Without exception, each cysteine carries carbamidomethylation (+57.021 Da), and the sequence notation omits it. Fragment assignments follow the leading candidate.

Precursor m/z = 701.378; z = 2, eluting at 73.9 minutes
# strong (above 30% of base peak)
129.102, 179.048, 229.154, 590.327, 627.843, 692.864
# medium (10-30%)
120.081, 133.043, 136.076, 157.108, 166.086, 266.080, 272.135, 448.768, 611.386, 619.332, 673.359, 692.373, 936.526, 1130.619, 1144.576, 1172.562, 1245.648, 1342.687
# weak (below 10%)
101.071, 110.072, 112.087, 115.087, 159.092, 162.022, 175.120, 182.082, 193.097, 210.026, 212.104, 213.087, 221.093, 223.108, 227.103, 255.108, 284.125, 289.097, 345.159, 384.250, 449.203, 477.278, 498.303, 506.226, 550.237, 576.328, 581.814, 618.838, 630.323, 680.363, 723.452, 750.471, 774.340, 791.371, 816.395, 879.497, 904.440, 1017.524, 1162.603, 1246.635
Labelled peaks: {"112.09": "immonium R-NH3", "120.08": "immonium F", "166.09": "y1", "223.11": "y2", "227.10": "internal-PE", "255.11": "b2-NH3", "272.14": "b2", "284.13": "internal-EGP", "384.25": "b6++", "448.77": "b7++", "449.20": "y4", "477.28": "b8++", "498.30": "b4", "506.23": "y5", "581.81": "b10-NH3++", "590.33": "b10++", "611.39": "b5", "618.84": "b11++", "692.37": "prec-H2O++", "692.86": "prec-NH3++", "774.34": "y7-NH3", "791.37": "y7", "879.50": "b7-NH3", "936.53": "b8-NH3", "1130.62": "y10", "1245.65": "y11"}
Candidate: RDILLREGPEGF (confident)
Modified residues: none
Formula: C62H100N18O19
Explained intensity: 43%
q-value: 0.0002
Protein: Pyruvate carboxylase, mitochondrial (PC, P11498)
Residues: 542-553
Protein's organism: Homo sapiens
Precursor neutral mass: 1400.741 Da
Stretches of unproven order: P9-E10

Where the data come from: Organism(s): Homo sapiens. Conditions of this sample: material: prefrontal cortex, sarkosyl-insoluble filament extract; clinical group: FTLD-TDP type C; extract: sarkosyl-insoluble, chymotrypsin digest; fraction: 2. Digest: chymotrypsin. Fragmentation: HCD; instrument: Q Exactive Plus.